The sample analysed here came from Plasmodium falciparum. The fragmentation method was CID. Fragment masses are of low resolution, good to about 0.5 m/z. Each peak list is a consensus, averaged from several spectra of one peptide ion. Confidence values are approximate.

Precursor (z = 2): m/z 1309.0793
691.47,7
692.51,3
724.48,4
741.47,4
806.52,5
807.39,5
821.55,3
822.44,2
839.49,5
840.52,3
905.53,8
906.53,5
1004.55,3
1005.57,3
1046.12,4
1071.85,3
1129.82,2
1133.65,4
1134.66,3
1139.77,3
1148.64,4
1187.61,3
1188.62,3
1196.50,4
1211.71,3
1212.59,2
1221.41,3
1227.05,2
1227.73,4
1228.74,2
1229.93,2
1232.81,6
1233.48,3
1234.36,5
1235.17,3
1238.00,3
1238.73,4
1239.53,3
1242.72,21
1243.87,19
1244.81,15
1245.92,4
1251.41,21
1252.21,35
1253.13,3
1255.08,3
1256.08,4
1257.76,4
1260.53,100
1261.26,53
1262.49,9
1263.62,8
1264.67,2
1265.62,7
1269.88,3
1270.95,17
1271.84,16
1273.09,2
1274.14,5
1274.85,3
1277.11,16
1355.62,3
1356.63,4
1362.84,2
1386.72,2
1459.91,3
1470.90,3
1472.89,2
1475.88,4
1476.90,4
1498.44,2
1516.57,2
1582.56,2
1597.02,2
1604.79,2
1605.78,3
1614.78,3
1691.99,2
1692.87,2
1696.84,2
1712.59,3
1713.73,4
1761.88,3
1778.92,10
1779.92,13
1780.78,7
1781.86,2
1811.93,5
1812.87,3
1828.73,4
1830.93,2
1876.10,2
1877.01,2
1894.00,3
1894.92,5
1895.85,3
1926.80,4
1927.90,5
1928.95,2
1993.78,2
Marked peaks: 691.47 [y_6], 806.52 [y_7 +D], 905.53 [y_8 +V], 1004.55 [y_9 +V], 1133.65 [y_10 +E], 1475.88 [y_13 +NVE], 1604.79 [y_14 +E], 1778.92 [y_16 +SS], 1894.00 [y_17 +D], 724.48 [b_6], 839.49 [b_7 +D], 1355.62 [b_12], 1811.93 [b_16], 1926.80 [b_17 +D], 1761.88 [y_16-NH3], 741.47 [b_7-H3PO4], 1257.76 [b_12-H3PO4], 1386.72 [b_13-H3PO4], 1614.78 [b_15-H3PO4], 1260.53 [parent-H3PO4 2+], 692.51 [y_6 iso1], 840.52 [b_7 iso1], 906.53 [y_8 iso1], 1134.66 [y_10 iso1], 1779.92 [y_16 iso1], 1812.87 [b_16 iso1], 1927.90 [b_17 iso1]
Plausible peptides:
#1 KNS[Phospho]NTVDSSENVEEVVDNLTSEK, probability 65%
#2 KNSNT[Phospho]VDSSENVEEVVDNLTSEK, probability 35%